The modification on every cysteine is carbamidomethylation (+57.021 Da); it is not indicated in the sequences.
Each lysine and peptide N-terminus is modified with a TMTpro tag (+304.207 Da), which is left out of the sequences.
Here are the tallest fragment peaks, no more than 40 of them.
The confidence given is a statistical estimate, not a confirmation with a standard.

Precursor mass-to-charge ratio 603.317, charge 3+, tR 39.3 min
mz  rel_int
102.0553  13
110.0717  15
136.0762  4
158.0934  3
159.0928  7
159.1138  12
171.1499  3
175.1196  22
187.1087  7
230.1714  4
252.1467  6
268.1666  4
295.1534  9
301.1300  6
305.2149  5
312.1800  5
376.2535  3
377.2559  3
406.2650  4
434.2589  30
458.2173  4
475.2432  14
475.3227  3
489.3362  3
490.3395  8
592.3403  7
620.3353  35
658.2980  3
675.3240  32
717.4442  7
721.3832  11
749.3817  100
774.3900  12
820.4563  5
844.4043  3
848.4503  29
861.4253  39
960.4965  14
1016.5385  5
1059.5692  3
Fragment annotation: b3 = 749.3817, y7 = 861.4253, b2 = 620.3353, y5 = 675.3240, b1 = 434.2589, b4 = 848.4503, y1 = 175.1196, immonium H = 110.0717, y3 = 475.2432, y8 = 960.4965, immonium E = 102.0553, y6 = 774.3900, internal VS-CO = 159.1138, a3 = 721.3832, y2-NH3 = 295.1534, a2 = 592.3403, immonium W = 159.0928, internal VS = 187.1087, internal YH = 301.1300, whole tag = 305.2149, y2 = 312.1800, a4 = 820.4563, b6-H2O = 1016.5385, immonium Y = 136.0762, y3-NH3 = 458.2173, a1 = 406.2650, y9 = 1059.5692, y7-NH3 = 844.4043, y5-NH3 = 658.2980, y1-NH3 = 158.0934
Candidate: EWEVVSVAEYHR (99%)
Elemental formula: C76[13C]7H123N19[15N]2O24; Bond coverage: 10 of 11; Precursor neutral mass: 1806.929 Da; Stretches of unproven order: A8-E9

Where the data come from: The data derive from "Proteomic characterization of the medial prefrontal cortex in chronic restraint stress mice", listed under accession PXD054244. Species of origin: Mus musculus. The sample: material: medial prefrontal cortex. Enzymatic digestion was performed using trypsin. Data were collected on Orbitrap Fusion Lumos.